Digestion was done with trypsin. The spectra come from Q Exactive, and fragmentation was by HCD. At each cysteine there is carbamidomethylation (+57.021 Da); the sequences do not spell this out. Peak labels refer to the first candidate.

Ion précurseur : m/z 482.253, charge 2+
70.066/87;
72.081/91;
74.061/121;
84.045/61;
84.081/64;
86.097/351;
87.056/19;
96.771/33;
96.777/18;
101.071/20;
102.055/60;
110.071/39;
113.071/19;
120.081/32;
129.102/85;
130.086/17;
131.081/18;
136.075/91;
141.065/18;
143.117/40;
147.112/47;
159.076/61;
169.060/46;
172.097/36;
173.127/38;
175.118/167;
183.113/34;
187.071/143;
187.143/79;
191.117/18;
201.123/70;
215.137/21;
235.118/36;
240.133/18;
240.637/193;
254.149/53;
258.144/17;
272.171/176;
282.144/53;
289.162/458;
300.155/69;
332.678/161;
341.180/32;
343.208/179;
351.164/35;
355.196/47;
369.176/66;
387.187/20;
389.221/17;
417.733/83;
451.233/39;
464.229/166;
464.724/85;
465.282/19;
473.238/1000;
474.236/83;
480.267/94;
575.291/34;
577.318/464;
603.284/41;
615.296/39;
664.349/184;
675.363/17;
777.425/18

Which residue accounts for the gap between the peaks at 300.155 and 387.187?
The residue mass of serine (S) is 87.032, which matches the gap of 87.032.

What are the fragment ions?
175.118: y1 +R
272.171: y2 +P
343.208: y3 +A
480.267: y4 +H
240.637: y4++
577.318: y5 +P
289.162: y5++
664.349: y6 +S
332.678: y6++
389.221: y7++ +L
417.733: y8++ +G
187.071: b2 +EG
300.155: b3 +L
387.187: b4 +S
169.060: b2-H2O
282.144: b3-H2O
369.176: b4-H2O
603.284: b6-H2O
102.055: a1
159.076: a2
173.127: int. LS-CO
183.113: int. LS-H2O
201.123: int. LS
235.118: int. PH
240.133: int. GLS-H2O
258.144: int. GLS
355.196: int. GLSP
70.066: immonium P
84.045: immonium E-H2O
86.097: immonium L/I
110.071: immonium H

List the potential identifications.
EGLSPHAPR
Est. probability: 99%

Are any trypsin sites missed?
No missed cleavages.